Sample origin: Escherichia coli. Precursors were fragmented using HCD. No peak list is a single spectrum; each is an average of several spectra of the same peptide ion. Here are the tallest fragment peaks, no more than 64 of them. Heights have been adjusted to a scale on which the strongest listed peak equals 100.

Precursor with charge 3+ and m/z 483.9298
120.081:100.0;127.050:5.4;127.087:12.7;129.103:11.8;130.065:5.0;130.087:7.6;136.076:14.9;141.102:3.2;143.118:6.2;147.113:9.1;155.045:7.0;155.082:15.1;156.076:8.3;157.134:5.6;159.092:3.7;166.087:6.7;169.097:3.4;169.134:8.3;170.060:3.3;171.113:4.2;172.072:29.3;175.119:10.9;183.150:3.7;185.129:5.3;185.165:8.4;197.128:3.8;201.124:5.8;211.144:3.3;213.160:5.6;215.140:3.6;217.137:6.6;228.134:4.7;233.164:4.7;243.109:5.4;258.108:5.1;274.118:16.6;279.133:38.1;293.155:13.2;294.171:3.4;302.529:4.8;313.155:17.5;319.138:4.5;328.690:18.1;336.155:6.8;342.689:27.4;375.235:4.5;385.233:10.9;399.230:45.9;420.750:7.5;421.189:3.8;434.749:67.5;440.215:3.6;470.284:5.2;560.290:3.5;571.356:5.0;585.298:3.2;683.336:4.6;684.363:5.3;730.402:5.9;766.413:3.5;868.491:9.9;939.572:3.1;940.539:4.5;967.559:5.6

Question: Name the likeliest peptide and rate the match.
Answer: HRPHGVLAVFGPY
Certainty: confident

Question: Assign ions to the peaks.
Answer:
120.081,imm F
127.087,int GP-CO
136.076,imm Y
143.118,int AV-CO
155.082,int GP
157.134,int LA-CO
171.113,int AV
185.129,int LA
185.165,int VL-CO
213.160,int VL
279.133,y2
293.155,b5++
294.171,b2
336.155,y3
342.689,b6++
399.230,b7++
434.749,b8++
585.298,b5
684.363,b6
766.413,y7
868.491,b8
939.572,a9
967.559,b9

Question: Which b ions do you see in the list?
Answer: b2, b5, b6, b7, b8 and b9.

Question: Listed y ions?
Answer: y2, y3 and y7.